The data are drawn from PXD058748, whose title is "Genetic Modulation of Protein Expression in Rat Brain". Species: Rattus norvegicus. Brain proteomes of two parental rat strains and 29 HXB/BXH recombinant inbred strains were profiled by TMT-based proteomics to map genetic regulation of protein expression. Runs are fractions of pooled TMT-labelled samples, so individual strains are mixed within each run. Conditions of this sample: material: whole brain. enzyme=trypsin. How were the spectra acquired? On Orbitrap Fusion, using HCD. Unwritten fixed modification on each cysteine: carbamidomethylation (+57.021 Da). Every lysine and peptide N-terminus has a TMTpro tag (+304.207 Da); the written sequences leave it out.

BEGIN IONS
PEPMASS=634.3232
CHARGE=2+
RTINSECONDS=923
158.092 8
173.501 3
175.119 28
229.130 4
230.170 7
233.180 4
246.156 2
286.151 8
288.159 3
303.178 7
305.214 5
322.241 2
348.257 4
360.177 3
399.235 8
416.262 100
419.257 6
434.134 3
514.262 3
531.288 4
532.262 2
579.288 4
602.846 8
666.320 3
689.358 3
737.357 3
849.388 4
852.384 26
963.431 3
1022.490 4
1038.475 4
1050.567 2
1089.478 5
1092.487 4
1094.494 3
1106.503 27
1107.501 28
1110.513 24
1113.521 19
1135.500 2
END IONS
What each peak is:
y1	175.119
y2	246.156
y3	303.178
y4	416.262
y5	531.288
y7	689.358
y8	849.388
b1	419.257
b2	579.288
b3	666.320
b4	737.357
b5	852.384
b7	1022.490
y1-NH3	158.092
y2-NH3	229.130
y3-NH3	286.151
y4-NH3	399.235
y5-NH3	514.262
internal-CSAD	434.134
whole tag	305.214
Hits:
  NCSADLGAR, probability 0.99
Modified residues: only the fixed ones
Monoisotopic mass: 1266.6311 Da
Share of listed intensity explained: 60%
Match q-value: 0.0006
Protein: Plexin-B1 (Plxnb1, D3ZDX5)
Protein positions: 2063-2071
Observed mass: 1266.632 Da